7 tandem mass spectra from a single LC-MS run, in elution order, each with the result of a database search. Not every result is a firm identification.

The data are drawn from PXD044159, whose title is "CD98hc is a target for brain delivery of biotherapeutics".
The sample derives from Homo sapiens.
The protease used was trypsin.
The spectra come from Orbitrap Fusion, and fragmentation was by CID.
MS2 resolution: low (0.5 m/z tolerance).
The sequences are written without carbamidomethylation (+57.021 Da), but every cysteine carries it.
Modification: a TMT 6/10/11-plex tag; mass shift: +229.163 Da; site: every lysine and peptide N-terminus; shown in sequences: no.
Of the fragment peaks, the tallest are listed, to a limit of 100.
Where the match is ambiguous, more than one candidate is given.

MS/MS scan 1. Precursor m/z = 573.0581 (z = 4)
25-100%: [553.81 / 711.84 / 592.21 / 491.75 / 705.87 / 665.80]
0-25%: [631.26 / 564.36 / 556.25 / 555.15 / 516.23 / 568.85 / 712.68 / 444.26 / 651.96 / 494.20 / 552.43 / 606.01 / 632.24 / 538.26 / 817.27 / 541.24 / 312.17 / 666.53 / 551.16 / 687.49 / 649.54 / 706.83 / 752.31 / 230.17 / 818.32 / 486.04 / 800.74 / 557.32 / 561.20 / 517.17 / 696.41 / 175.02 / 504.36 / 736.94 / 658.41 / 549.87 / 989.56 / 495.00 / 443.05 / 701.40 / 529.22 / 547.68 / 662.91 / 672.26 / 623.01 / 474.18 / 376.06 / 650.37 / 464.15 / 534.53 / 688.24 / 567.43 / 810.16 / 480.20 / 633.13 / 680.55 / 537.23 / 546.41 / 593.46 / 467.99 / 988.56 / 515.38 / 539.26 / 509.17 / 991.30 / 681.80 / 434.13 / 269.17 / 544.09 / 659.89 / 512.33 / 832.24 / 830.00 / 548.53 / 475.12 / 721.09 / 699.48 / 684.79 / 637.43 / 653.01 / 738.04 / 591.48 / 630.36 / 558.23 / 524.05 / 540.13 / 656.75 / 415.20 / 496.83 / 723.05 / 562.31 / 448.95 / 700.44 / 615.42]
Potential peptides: unassigned

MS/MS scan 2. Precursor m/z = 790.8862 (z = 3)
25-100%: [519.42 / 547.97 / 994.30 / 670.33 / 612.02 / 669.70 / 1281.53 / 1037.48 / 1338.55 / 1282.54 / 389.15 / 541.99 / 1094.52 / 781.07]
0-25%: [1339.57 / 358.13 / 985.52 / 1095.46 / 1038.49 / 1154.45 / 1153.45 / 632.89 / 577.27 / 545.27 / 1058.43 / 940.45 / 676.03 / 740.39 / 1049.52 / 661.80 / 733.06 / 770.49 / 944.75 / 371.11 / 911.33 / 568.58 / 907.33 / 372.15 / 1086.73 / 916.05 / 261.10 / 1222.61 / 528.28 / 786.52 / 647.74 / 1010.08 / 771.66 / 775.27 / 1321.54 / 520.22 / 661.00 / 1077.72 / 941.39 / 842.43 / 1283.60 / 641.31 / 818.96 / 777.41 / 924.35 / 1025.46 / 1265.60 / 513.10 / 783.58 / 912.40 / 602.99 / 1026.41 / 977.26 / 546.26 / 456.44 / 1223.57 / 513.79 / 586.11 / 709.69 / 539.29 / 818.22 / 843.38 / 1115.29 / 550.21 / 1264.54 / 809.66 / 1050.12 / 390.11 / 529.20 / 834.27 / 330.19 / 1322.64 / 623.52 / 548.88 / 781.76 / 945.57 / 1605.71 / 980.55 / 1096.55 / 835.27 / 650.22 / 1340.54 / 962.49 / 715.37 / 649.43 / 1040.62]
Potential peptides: unidentified

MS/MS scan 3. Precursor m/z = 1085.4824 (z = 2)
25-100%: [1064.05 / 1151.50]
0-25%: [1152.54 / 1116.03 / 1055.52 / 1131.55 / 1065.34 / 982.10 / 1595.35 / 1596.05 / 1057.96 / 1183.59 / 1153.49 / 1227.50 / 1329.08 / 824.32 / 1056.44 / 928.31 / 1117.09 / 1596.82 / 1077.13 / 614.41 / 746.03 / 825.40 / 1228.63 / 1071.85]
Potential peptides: no peptide assigned

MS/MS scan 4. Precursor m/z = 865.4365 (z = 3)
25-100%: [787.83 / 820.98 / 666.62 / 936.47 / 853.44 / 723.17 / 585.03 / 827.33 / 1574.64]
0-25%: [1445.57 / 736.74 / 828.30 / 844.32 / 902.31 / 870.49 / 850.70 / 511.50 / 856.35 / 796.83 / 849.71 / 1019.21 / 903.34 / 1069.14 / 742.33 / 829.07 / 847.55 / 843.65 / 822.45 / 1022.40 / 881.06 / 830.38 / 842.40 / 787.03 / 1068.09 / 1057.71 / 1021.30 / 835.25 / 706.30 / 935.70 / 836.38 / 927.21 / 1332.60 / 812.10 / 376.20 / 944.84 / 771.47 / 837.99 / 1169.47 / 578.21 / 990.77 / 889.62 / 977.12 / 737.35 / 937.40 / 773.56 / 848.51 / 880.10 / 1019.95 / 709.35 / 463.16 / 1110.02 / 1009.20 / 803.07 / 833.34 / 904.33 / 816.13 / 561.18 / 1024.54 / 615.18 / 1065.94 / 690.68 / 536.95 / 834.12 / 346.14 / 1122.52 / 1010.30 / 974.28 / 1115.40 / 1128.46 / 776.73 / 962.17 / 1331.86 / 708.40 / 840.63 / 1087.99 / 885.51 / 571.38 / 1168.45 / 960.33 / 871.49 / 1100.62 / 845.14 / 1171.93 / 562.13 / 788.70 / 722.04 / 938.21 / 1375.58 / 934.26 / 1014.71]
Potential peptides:
  VDNALQSGNSQESVTEQDSK, probability 0.90
Formula: C100[13C]8H178N28[15N]2O43; Precursor error: +0.1 ppm
Assignments:
376.20,y1
463.16,y2
578.21,y3
706.30,y4
835.25,y5
936.47,y6
1122.52,y8
690.68,y10 2+
927.21,y15 2+
1019.21,y17 2+
742.33,b5
870.49,b6
1014.71,b8
1128.46,b9
736.74,b12 2+
944.84,b16 2+
1009.20,b17 2+
1110.02,b19 2+
853.44,b6-NH3
771.47,b13-H2O 2+
820.98,b14-H2O 2+
1057.71,b18-H2O 2+
1100.62,a9
937.40,y6 13C

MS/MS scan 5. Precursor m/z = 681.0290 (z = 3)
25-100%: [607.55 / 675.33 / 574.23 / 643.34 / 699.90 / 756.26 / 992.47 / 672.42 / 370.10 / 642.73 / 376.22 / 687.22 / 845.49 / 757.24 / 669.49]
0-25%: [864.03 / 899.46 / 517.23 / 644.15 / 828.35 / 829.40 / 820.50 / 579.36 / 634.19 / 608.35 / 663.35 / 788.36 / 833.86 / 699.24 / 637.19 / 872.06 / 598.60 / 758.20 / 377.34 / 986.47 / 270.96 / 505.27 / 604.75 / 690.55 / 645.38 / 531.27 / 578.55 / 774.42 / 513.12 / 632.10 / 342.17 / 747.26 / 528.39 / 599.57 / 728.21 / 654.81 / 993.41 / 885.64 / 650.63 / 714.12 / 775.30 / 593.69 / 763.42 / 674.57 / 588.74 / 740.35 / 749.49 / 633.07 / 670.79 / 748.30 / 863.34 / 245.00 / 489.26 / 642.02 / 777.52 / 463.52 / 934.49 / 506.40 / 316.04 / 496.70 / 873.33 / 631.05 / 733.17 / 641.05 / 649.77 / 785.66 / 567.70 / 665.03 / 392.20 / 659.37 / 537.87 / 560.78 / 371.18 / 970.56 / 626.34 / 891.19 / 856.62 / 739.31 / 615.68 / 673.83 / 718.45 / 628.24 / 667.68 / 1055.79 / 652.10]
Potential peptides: unknown

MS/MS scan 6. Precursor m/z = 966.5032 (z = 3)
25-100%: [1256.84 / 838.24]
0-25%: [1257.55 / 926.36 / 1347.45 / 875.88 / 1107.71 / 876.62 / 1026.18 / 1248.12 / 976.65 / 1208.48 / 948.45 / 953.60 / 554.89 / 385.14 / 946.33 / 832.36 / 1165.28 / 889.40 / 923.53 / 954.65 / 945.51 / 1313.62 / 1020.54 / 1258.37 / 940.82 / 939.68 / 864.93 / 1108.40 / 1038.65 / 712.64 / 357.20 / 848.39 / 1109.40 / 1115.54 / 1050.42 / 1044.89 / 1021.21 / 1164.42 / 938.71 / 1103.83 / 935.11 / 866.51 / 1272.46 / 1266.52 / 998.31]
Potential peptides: no reliable match

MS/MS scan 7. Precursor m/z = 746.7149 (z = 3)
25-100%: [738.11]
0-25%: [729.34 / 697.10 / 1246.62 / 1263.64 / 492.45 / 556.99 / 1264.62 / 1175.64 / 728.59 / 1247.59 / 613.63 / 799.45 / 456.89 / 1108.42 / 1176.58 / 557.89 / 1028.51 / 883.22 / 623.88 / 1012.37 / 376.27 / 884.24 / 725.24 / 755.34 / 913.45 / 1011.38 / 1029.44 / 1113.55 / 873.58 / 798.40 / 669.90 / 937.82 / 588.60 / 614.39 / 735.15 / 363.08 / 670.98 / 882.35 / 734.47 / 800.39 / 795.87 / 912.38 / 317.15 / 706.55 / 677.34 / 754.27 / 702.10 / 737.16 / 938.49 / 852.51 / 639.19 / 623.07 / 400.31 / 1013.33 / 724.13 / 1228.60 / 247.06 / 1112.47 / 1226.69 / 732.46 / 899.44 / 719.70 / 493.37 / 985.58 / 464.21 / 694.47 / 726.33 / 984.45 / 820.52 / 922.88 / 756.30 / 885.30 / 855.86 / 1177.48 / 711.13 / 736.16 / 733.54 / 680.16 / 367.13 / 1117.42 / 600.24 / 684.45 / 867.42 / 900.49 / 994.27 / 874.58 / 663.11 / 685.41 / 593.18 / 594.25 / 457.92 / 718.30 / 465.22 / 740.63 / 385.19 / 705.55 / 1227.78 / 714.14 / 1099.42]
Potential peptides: unassigned